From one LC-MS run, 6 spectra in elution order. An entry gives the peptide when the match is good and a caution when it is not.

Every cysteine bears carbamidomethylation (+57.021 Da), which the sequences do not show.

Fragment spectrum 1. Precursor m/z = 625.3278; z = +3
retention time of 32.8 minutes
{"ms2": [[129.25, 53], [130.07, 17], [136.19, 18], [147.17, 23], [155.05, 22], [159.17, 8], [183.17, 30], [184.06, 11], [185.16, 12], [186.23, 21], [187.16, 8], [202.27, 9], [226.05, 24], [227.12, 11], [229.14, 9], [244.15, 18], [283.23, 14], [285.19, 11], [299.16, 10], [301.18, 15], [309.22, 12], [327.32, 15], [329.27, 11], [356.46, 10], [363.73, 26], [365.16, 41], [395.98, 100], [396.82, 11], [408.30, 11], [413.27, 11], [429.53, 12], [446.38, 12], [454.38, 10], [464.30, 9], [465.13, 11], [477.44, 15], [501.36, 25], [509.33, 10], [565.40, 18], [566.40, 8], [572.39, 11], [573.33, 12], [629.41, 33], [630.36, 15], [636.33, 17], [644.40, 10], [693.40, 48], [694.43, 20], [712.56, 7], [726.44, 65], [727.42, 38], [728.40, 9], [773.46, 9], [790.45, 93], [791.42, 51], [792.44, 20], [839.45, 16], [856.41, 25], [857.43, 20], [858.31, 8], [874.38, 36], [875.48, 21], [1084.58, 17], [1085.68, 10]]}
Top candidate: no confident match
Measured neutral mass: 1872.962 Da

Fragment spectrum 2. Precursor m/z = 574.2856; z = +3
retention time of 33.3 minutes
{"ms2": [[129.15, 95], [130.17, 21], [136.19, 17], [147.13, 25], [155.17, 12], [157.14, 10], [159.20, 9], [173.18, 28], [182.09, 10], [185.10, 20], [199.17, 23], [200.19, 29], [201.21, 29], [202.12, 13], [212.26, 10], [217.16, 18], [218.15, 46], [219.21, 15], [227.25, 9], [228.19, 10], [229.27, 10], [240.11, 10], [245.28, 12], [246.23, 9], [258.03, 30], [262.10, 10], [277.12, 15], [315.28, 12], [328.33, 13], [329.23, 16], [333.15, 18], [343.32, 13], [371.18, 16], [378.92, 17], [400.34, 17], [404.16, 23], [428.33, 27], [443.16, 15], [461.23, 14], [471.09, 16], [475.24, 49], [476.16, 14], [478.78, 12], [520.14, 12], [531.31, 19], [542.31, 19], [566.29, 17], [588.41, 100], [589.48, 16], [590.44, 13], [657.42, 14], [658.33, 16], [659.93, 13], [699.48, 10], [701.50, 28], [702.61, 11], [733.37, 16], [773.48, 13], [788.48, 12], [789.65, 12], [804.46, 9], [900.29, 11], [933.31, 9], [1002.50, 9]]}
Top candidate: AKAEAADM[Oxidation]Q[Deamidated]SILAADAK
Match confidence: probable
Bond coverage: 13 of 16
Measured neutral mass: 1719.835 Da
Ion assignments:
588.41: y6
129.15: y1-H2O
475.24: y5
218.15: y2
200.19: b2
701.50: y7
147.13: y1
404.16: y4
542.31: b6
333.15: y3
136.19: b3++
589.48: y6 iso1
329.23: b7++
476.16: y5 iso1
657.42: b7
788.48: y8
702.61: y7 iso1
804.46: b8

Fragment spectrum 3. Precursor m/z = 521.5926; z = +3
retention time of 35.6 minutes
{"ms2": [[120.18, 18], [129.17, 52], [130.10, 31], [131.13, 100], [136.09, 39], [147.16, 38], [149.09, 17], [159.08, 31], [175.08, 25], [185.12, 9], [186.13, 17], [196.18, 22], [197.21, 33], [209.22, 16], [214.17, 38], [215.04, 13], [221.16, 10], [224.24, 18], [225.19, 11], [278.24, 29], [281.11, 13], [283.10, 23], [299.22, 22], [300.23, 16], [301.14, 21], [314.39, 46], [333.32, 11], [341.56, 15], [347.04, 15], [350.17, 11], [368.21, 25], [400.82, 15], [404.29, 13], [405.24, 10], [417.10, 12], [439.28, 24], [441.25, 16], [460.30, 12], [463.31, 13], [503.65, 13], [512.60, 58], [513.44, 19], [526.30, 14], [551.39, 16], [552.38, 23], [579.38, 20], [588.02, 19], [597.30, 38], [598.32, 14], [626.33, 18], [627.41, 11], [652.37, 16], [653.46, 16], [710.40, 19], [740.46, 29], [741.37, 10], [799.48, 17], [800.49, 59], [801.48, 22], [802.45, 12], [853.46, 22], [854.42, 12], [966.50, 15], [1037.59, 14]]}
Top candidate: SATEHAILNANYMK
Match confidence: probable
Bond coverage: 11 of 13
Measured neutral mass: 1561.756 Da
Ion assignments:
131.13: a2
129.17: y1-H2O
136.09: Y immonium
147.16: y1
597.30: b6
159.08: b2
740.46: y6
278.24: y2
299.22: b6++
853.46: y7
588.02: y10++
710.40: b7
626.33: y5
652.37: y11++
441.25: y3
966.50: y8
1037.59: y9
598.32: b6 iso1
526.30: b5
854.42: y7 iso1
460.30: b9-H2O++
221.16: y3++
741.37: y6 iso1

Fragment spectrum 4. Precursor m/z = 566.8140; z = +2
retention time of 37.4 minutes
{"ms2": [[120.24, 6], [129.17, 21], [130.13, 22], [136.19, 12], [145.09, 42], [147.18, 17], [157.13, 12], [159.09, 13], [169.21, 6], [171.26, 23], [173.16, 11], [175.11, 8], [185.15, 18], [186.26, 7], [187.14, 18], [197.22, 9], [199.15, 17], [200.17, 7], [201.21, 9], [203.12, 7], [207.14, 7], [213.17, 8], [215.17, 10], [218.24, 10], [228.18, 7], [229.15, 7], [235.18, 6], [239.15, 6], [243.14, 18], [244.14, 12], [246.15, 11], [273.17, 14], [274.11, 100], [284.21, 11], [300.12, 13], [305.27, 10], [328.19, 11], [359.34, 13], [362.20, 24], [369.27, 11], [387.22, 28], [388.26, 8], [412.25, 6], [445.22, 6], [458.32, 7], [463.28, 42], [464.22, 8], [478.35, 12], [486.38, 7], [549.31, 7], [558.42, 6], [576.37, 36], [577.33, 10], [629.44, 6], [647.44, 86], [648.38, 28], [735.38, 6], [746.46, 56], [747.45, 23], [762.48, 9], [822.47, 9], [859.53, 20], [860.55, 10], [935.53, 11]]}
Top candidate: unassigned
Measured neutral mass: 1131.613 Da

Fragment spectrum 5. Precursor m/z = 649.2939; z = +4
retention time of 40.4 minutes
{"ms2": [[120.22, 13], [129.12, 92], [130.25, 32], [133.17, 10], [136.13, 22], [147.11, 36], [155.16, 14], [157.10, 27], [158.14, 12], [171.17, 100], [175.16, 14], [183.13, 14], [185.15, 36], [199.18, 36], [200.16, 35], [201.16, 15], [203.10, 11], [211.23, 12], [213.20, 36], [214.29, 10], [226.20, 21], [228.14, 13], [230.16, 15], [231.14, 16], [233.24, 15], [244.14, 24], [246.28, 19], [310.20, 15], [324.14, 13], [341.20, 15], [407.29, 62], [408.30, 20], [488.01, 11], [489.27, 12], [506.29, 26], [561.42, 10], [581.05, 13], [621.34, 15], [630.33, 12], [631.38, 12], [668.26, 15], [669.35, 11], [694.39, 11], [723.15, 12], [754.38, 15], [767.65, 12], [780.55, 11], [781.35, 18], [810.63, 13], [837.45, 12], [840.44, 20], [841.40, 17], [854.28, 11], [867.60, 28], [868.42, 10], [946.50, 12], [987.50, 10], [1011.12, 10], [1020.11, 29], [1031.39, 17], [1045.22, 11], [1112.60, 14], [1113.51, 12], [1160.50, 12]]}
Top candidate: VVNDKPDFECMVEGHTDN[Deamidated]VPYK
Match confidence: confident
Bond coverage: 12 of 21
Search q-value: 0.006
Measured neutral mass: 2593.146 Da
Ion assignments:
171.17: a2
129.12: y1-H2O
407.29: y3
147.11: y1
199.18: b2
1020.11: y17++
506.29: y4
136.13: Y immonium
408.30: y3 iso1
840.44: y14++
1031.39: y9
621.34: y5
668.26: b11++
310.20: y2
120.22: F immonium
1160.50: y10
837.45: y7
630.33: y11++
489.27: y4-NH3
1045.22: b18++
987.50: b17++
1011.12: y17-H2O++

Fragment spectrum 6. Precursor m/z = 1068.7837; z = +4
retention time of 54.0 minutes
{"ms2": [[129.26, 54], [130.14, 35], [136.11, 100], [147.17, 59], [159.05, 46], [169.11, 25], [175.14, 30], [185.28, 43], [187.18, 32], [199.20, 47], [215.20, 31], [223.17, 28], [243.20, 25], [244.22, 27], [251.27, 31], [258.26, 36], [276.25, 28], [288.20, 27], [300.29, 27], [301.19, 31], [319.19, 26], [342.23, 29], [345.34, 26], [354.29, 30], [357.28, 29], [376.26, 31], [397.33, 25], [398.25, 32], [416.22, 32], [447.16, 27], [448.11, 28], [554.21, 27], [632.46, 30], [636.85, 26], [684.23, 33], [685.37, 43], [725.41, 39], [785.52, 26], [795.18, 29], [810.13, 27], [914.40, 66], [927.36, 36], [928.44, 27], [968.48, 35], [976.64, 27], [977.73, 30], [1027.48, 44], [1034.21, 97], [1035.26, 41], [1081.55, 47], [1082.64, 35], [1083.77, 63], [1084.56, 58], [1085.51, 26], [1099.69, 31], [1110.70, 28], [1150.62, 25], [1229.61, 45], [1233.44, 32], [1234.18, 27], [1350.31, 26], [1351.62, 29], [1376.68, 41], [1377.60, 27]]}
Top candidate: ISAE[Methyl]RNPADLKWNEVDVDVVAECTGIFTTIETASEHLK
Match confidence: possible
Competing matches: ISAER[Methyl]NPADLKWNEVDVDVVAECTGIFTTIETASEHLK (unlikely)
Measured neutral mass: 4271.106 Da
Ion assignments (best match):
1034.21: b18++
914.40: y8
1083.77: b19++
147.17: y1
1081.55: b10
159.05: W immonium
1229.61: y11
1027.48: y9
685.37: b6
1376.68: y12
1082.64: b10 iso1
968.48: b9
684.23: y6
1233.44: b22++
976.64: b17++
1377.60: y12 iso1
554.21: b5-NH3
244.22: a3
785.52: y7
243.20: y2-NH3
397.33: y3

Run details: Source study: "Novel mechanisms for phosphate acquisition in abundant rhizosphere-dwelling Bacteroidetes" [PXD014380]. Organism(s): Flavobacterium sp. 316. The study asks how rhizosphere Flavobacterium acquire phosphorus. The model strain Flavobacterium johnsoniae DSM2064 was grown in triplicate cultures in minimal medium with replete or deplete phosphate, and proteins were analysed by label-free shotgun proteomics. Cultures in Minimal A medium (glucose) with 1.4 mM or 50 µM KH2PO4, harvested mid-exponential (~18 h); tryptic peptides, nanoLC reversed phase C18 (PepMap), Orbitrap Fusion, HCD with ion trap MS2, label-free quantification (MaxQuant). The digestion used trypsin. Source instrument: Orbitrap Fusion ETD. Fragment masses are of low resolution, good to about 0.5 m/z.